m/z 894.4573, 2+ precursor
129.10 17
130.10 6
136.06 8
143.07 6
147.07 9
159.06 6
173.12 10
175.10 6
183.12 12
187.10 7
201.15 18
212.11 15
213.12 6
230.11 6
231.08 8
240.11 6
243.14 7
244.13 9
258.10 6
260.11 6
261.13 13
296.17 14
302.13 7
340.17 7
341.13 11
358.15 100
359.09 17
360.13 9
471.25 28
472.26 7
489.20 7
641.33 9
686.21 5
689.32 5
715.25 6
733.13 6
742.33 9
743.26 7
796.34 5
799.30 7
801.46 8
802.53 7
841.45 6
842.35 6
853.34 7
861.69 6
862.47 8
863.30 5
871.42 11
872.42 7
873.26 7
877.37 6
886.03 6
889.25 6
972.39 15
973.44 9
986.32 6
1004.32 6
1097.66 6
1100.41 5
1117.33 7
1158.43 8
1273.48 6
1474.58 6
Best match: VTLSNDE[+57.0215]TETGIIPNK - leaning, 75%; else VTLSND[+57.0215]ETETGIIPNK - doubtful, 15%
Positional isomers that this scan does not fully resolve.
From protein: Tight junction protein ZO-1-like (A0A913X555)
Marked peaks, taking the likeliest candidate: y3 = 358.15, y4 = 471.25, b2 = 201.15, y1-H2O = 129.10, y3 M+1 = 359.09, y9 = 972.39, b3-H2O = 296.17, y2 = 261.13, b2-H2O = 183.12, y3-NH3 = 341.13, y8 = 871.42, a2 = 173.12, y7 = 742.33, y1 = 147.07, y2-NH3 = 244.13, y6 = 641.33, y9 M+1 = 973.44, y10 = 1158.43, y3-H2O = 340.17, y4 M+1 = 472.26, y8 M+1 = 872.42, y8-H2O = 853.34, y2-H2O = 243.14, b7-NH3 = 799.30, y11 = 1273.48, y13 = 1474.58

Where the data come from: Sample origin: Exaiptasia diaphana. The sample: material: host tissue fraction (symbionts removed). The peptides come from proteins digested with trypsin. Instrument and fragmentation method: Orbitrap Fusion Lumos, HCD. Fragment tolerance: 0.5 m/z.